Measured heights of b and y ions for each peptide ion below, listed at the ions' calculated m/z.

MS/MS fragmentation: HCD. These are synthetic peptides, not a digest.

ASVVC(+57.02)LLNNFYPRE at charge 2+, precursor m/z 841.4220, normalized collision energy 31
148.060[5] (y1+)
159.076[5] (b2+)
258.145[13] (b3+)
304.162[7] (y2+)
357.213[15] (b4+)
401.214[100] (y3+)
517.244[5] (b5+)
564.278[40] (y4+)
630.328[8] (b6+)
663.319[5] (y10++)
711.346[16] (y5+)
743.412[5] (b7+)
825.389[23] (y6+)
939.432[63] (y7+)
1052.516[54] (y8+)
1118.566[4] (b10+)
1165.600[29] (y9+)
1325.631[61] (y10+)
1424.699[20] (y11+)

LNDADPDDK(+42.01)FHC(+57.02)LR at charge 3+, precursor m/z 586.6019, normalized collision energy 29
175.119[3] (y1+)
228.134[8] (b2+)
288.203[2] (y2+)
343.161[6] (b3+)
448.234[6] (y3+)
451.737[3] (y6++)
509.250[7] (y7++)
529.225[1] (b5+)
566.764[4] (y8++)
585.293[9] (y4+)
615.290[100] (y9++)
672.804[21] (y10++)
708.322[12] (y11++)
732.361[6] (y5+)
765.836[22] (y12++)
822.857[14] (y13++)
902.466[4] (y6+)
1017.493[3] (y7+)
1132.520[2] (y8+)
1229.573[7] (y9+)

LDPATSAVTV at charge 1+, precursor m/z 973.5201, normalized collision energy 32
219.134[14] (y2+)
229.118[8] (b2+)
397.208[12] (b4+)
498.256[28] (b5+)
585.288[15] (b6+)
656.325[100] (b7+)
745.409[21] (y8+)
755.393[72] (b8+)
856.441[12] (b9+)

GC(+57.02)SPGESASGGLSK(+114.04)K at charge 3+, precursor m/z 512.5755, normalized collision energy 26
218.059[27] (b2+)
295.187[5] (y4++)
305.091[12] (b3+)
323.698[7] (y5++)
352.208[7] (y6++)
389.251[3] (y2+)
395.725[14] (y7++)
476.283[23] (y3+)
539.280[4] (y10++)
567.791[7] (y11++)
588.208[6] (b6+)
589.367[7] (y4+)
616.318[100] (y12++)
646.388[13] (y5+)
659.833[92] (y13++)
675.240[4] (b7+)
703.410[23] (y6+)
746.277[7] (b8+)
790.442[22] (y7+)
833.309[4] (b9+)
947.352[5] (b11+)

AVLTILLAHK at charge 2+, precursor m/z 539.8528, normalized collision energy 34
147.113[7] (y1+)
171.113[83] (b2+)
284.172[38] (y2+)
284.197[10] (b3+)
347.734[7] (y6++)
355.209[28] (y3+)
385.245[13] (b4+)
398.258[9] (y7++)
454.800[25] (y8++)
468.293[31] (y4+)
498.329[1] (b5+)
504.334[2] (y9++)
581.377[55] (y5+)
611.413[1] (b6+)
694.461[54] (y6+)
795.509[100] (y7+)
908.593[72] (y8+)
1007.661[1] (y9+)

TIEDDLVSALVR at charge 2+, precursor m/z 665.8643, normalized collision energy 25
175.119[9] (y1+)
215.139[83] (b2+)
274.187[8] (y2+)
344.182[16] (b3+)
387.271[9] (y3+)
458.309[13] (y4+)
459.209[6] (b4+)
545.341[69] (y5+)
558.798[7] (y10++)
574.235[11] (b5+)
615.340[3] (y11++)
644.409[49] (y6+)
687.320[9] (b6+)
757.493[15] (y7+)
786.388[4] (b7+)
872.520[14] (y8+)
987.547[30] (y9+)
1116.589[100] (y10+)

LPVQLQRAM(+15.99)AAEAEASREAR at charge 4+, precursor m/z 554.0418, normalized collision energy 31
175.119[6] (y1+)
211.144[16] (b2+)
246.156[14] (y2+)
310.213[3] (b3+)
345.188[10] (y6++)
438.271[5] (b4+)
445.228[8] (y8++)
512.251[7] (y14+++)
527.297[1] (b9++)
531.300[1] (y4+)
545.268[6] (y10++)
554.937[23] (y15+++)
580.786[5] (y11++)
592.632[39] (y16+++)
635.318[100] (y17+++)
654.304[2] (y12++)
656.670[2] (b18+++)
668.341[64] (y18+++)
680.349[6] (b19+++)
689.823[1] (y13++)
698.374[1] (b13++)
700.692[36] (y19+++)

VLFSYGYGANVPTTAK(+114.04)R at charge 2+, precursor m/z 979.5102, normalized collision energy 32
175.119[9] (y1+)
213.160[25] (b2+)
360.228[6] (b3+)
417.257[4] (y2+)
447.260[3] (b4+)
488.294[6] (y3+)
589.342[4] (y4+)
667.345[2] (b6+)
690.389[3] (y5+)
787.442[100] (y6+)
886.510[16] (y7+)
1000.553[26] (y8+)
1071.591[17] (y9+)
1128.612[61] (y10+)
1171.578[2] (b11+)
1291.675[20] (y11+)
1348.697[54] (y12+)
1511.760[13] (y13+)
1598.792[10] (y14+)
1745.861[3] (y15+)